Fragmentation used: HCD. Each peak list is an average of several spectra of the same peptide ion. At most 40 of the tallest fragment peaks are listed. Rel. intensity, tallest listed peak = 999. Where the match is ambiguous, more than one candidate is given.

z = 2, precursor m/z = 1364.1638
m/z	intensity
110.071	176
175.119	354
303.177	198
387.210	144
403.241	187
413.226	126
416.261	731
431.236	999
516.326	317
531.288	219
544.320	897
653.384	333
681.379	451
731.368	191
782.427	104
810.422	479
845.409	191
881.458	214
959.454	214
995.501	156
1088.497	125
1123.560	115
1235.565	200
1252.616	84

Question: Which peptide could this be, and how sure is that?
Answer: [iTRAQ4plex]-GTQLHEANQQLQFENNAEDLQR
Confidence in the match: 99%

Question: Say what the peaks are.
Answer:
- 110.071: imm. H
- 175.119: y1
- 303.177: b2
- 403.241: a3
- 413.226: b3-H2O
- 416.261: y3
- 431.236: b3
- 516.326: a4
- 531.288: y4
- 544.320: b4
- 653.384: a5
- 681.379: b5
- 731.368: y6
- 782.427: a6
- 810.422: b6
- 845.409: y7
- 881.458: b7
- 959.454: y8
- 995.501: b8
- 1088.497: y9
- 1123.560: b9
- 1235.565: y10